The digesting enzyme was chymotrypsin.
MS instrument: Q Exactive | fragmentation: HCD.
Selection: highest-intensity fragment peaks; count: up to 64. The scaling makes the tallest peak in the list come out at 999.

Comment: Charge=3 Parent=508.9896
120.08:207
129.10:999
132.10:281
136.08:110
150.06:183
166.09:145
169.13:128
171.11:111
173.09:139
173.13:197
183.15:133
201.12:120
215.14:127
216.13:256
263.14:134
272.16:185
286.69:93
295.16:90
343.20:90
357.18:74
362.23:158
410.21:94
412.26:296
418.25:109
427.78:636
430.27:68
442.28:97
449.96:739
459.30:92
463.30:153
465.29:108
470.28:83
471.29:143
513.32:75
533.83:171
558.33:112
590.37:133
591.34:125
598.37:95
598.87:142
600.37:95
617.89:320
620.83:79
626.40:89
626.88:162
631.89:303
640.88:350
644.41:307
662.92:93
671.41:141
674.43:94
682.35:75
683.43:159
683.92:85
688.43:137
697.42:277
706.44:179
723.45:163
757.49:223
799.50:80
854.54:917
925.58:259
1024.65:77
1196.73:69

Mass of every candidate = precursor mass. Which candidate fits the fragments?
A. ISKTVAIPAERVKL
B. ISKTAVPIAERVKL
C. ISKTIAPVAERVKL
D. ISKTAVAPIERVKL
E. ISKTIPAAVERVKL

D, i.e. ISKTAVAPIERVKL.

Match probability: 0.99
Annotated peaks:
132.10 → y1
173.13 → a2
201.12 → b2
272.16 → int(TAV)
343.20 → int(TAVA)
427.78 → y7(2+)
430.27 → b4
442.28 → y12(3+)
463.30 → y8(2+)
471.29 → y13(3+)
513.32 → int(ERVK)
598.87 → y11(2+)
600.37 → b6
626.40 → y5-H2O
644.41 → y5
662.92 → y12(2+)
671.41 → b7
688.43 → b13-H2O(2+)
706.44 → y13(2+)
723.45 → int(PIERVK)
757.49 → y6
854.54 → y7
925.58 → y8
1024.65 → y9
1196.73 → y11